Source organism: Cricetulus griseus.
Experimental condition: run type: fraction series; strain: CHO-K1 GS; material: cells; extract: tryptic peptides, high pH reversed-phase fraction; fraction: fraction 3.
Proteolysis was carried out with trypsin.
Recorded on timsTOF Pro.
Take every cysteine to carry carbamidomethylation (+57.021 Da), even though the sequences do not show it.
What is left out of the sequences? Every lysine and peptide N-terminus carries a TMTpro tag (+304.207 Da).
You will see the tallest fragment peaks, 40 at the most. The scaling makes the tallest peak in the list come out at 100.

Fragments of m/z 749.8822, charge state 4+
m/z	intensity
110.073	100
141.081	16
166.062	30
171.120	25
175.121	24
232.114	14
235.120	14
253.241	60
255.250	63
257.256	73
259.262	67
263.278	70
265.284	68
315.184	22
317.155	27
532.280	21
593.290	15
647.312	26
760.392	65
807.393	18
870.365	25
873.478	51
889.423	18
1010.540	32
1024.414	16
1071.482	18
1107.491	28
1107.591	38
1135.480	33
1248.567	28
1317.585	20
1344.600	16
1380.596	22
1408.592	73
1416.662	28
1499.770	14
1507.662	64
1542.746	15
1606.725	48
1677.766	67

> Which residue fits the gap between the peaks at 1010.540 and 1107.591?
The interval measures 97.051 and matches proline (P), residue mass 97.053.

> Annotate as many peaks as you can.
110.073 → Imm-H
175.121 → y1+
235.120 → int(PH)
532.280 → y6+
647.312 → y7+
760.392 → y8+
870.365 → b4+
873.478 → y9+
1010.540 → y10+
1071.482 → b6-CH4SO+
1107.491 → a6+
1107.591 → y11+
1135.480 → b6+
1248.567 → b7+
1344.600 → b8-CH4SO+
1380.596 → a8+
1408.592 → b8+
1507.662 → b9+
1606.725 → b10+
1677.766 → b11+

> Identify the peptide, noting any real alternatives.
{"M[Oxidation]CEEHQLCVVAVLPHILDTGAAGR": "99%"}

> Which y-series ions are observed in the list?
y1, y6, y7, y8, y9, y10 and y11.